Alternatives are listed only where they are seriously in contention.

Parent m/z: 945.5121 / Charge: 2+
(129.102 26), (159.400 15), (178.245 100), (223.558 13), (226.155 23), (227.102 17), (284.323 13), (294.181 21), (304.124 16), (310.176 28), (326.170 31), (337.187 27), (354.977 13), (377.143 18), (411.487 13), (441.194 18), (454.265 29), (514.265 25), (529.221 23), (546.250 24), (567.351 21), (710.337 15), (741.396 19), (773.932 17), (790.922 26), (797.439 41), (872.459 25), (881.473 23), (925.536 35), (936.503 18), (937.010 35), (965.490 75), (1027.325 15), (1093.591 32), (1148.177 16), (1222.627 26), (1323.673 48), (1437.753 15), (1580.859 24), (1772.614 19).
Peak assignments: y(2) +YK 310.176 | y(9) 965.490 | y(10) +K 1093.591 | y(11) +E 1222.627 | y(12) +T 1323.673 | y(16)++ 881.473 | b(2) +KP 226.155 | b(4) +EV 454.265 | b(5) +I 567.351 | b(7) +TE 797.439 | b(8) +K 925.536 | b(14)++ 741.396 | b(15) +V 1580.859 | b(15)++ 790.922 | b(16)++ +Y 872.459 | y(1)-H2O 129.102 | b(3)-H2O 337.187 | p-H2O++ 936.503 | p-NH3++ 937.010 | int(PE) 227.102 | int(PEV) 326.170
Putative IDs:
1. KPEVITEKPAGTETVYK, probability 0.99
Mods: none | Molecular formula: C85H140N20O28 | Matched intensity: 61% | Backbone bonds with an ion: 10 of 16 | Observed mass: 1889.010 Da | Termini: one end was not made by the enzyme

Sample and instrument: The biological source of the sample is Prevotella intermedia ATCC 25611 = DSM 20706. Sample details: strain: ATCC 25611. Proteins were digested with trypsin. The experiment used Orbitrap Fusion Lumos as its mass spectrometer.